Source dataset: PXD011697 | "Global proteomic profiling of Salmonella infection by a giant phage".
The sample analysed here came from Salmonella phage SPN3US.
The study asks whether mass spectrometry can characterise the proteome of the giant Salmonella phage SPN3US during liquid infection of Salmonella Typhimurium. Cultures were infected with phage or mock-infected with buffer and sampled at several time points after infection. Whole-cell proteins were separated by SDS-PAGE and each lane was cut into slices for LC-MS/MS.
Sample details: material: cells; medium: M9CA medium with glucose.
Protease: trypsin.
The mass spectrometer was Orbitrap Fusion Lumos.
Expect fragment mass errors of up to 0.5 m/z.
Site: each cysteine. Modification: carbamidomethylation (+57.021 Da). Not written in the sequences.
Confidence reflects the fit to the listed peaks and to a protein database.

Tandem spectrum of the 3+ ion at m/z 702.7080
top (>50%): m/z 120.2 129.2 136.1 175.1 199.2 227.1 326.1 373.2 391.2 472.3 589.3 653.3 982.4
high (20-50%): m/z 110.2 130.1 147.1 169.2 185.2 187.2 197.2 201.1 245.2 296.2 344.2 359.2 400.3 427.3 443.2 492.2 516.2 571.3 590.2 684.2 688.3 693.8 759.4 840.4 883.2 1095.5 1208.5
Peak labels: immonium F 120.2, y1 175.1, b2 227.1, b3 326.1, b4 427.3, y4 516.2, y5 653.3, y14++ 840.4, y7 883.2, y8 982.4, y9 1095.5, y10 1208.5
Hits:
- PEVTPFQVLIVDDHPLMR (99%)
Mods: none | Molecular formula: C96H152N24O27S | Error: +2.0 ppm | Cleavages seen: 10 of 17 | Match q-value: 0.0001 | Neutral mass: 2105.102 Da